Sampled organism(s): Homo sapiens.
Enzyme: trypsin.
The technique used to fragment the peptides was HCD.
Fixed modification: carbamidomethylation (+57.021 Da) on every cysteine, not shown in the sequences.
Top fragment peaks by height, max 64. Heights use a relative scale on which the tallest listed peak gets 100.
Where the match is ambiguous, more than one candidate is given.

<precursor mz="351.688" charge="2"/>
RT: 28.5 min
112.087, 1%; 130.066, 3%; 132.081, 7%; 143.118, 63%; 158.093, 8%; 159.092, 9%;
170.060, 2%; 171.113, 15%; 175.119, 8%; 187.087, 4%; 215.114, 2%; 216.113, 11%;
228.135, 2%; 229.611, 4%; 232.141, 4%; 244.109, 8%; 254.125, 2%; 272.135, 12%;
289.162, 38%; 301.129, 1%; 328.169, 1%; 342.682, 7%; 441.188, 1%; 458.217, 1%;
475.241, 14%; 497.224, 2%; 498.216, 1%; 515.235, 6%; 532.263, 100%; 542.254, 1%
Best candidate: GLGWGGR
Match confidence: 0.99
PTMs: none | Chemical formula: C31H47N11O8 | Calculated monoisotopic mass: 701.3609 Da | Intensity explained: 93% | Backbone bonds with an ion: 5 of 6 | Residues the ladder does not order: G1-L2
Fragment matches: 175.12 -> y1 | 232.14 -> y2 | 289.16 -> y3 | 475.24 -> y4 | 532.26 -> y5 | 171.11 -> b2 | 228.14 -> b3 | 158.09 -> y1-NH3 | 215.11 -> y2-NH3 | 272.14 -> y3-NH3 | 458.22 -> y4-NH3 | 229.61 -> y4-NH3²⁺ | 515.24 -> y5-NH3 | 143.12 -> a2 | 342.68 -> precursor-H2O²⁺ | 216.11 -> int. GW-CO | 244.11 -> int. GW | 301.13 -> int. GWG | 112.09 -> imm. R-NH3 | 159.09 -> imm. W